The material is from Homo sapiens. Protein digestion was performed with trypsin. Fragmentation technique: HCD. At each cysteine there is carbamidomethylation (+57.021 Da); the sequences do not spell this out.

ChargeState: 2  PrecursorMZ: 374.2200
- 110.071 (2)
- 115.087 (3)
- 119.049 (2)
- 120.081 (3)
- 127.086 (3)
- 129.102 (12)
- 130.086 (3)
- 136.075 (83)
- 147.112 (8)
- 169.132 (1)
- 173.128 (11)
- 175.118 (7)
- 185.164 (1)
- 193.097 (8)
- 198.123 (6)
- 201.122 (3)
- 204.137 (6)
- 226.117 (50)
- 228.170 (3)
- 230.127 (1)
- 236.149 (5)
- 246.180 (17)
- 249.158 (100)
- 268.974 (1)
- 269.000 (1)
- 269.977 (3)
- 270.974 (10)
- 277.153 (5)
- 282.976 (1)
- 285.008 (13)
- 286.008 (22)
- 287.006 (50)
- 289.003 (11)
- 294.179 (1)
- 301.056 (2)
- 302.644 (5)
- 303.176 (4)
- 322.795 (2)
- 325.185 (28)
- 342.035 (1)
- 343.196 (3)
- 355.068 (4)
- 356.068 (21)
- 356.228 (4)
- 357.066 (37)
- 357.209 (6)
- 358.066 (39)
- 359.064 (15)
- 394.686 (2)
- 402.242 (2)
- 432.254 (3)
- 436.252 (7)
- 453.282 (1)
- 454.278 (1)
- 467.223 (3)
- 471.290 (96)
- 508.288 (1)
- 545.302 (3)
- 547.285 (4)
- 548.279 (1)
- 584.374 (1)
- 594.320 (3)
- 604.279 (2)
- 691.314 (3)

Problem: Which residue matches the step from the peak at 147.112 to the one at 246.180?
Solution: The two peaks differ by 99.068; this matches valine (V), residue mass 99.068.

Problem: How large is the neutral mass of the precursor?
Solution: First m/z − 1.00728, then × 2: 746.425 Da.

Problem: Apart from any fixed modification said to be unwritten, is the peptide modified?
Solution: No reportable modification.

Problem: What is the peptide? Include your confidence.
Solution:
- YIPQVK: 90%

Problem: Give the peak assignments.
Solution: 129.10 y1-H2O, 130.09 y1-NH3, 136.08 imm. Y, 147.11 y1, 198.12 internal PQ-CO, 226.12 internal PQ, 228.17 y2-H2O, 236.15 y4^2, 246.18 y2, 249.16 a2, 277.15 b2, 325.19 internal PQV, 356.23 y3-H2O, 357.21 y3-NH3, 453.28 y4-H2O, 471.29 y4, 584.37 y5